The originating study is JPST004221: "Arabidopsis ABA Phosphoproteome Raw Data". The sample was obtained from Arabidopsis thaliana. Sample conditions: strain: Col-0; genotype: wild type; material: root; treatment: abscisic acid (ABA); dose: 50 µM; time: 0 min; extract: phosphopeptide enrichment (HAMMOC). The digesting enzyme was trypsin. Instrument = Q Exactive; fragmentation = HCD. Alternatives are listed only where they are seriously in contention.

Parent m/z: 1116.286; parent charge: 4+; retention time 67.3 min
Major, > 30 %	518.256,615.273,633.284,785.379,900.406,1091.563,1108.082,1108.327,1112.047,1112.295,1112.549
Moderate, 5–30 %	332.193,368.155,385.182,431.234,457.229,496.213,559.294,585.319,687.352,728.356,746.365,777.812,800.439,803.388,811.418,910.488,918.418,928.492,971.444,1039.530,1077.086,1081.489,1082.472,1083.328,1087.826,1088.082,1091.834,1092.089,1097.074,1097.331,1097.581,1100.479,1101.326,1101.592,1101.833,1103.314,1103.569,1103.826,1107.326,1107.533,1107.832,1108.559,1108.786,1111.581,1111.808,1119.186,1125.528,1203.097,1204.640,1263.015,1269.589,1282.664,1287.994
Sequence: QQQQQQQHQQQQQQQQQQFHFQQQQLYQLQQQQR
Est. probability: 60%
Neutral mass: 4461.115 Da
Fragment annotation:
- b3-NH3, 368.16
- b3, 385.18
- y3, 431.23
- b4-NH3, 496.21
- y4, 559.29
- y5, 687.35
- y6, 800.44
- y7, 928.49
- y8, 1091.56
- y9, 1204.64